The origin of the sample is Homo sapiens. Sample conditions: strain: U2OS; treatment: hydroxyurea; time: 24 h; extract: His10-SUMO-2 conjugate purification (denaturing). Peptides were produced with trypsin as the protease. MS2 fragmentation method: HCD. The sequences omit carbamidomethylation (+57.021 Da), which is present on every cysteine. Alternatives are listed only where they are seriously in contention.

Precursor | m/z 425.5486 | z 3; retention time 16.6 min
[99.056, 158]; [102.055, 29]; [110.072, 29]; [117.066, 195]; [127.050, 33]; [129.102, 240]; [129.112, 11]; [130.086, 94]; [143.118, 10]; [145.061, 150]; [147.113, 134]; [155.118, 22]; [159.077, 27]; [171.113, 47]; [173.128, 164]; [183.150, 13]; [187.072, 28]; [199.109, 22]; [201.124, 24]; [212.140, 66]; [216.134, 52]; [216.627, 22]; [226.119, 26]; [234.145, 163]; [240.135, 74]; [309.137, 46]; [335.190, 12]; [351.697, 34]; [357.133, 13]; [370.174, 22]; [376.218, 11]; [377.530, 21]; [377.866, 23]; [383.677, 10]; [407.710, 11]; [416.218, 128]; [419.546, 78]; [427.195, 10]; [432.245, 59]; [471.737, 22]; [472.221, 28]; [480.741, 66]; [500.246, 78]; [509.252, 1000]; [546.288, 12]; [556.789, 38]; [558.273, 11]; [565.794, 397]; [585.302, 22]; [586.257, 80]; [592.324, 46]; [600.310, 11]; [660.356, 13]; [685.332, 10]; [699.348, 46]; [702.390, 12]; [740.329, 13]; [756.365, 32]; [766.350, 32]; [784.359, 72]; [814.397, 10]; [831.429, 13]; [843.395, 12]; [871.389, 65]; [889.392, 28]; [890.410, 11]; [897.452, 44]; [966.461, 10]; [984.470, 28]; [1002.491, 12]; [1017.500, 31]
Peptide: GSLGEERNPTSK
Confidence: firm, 99%
Mass error: -1.8 ppm; Intensity explained: 77%; Cleavages seen: 10 of 11; Protein: Protein polybromo-1 (PBRM1, Q86U86); Species: Homo sapiens; Observed mass: 1273.624 Da; Order taken from the database: G1-S2
Fragment assignments:
mz,ion
509.252,y9 2+
565.794,y10 2+
129.102,y1-H2O
117.066,a2
173.128,int SL-CO
234.145,y2
145.061,b2
147.113,y1
416.218,y7 2+
130.086,y1-NH3
419.546,parent-H2O 3+
500.246,y9-H2O 2+
240.135,b3-H2O
480.741,y8 2+
432.245,y4
216.134,y2-H2O
171.113,int LG
556.789,y10-H2O 2+
351.697,y6 2+
127.050,b2-H2O
1017.500,y9
102.055,immonium E
187.072,int GE
159.077,int GE-CO
201.124,int SL
377.866,y10 3+ iso1
216.627,y4 2+
471.737,y8-H2O 2+
199.109,int PT
377.530,y10 3+
831.429,y7
335.190,y3
843.395,b8
702.390,y6
546.288,y5
600.310,y11-H2O 2+
407.710,y7-NH3 2+
143.118,int LG-CO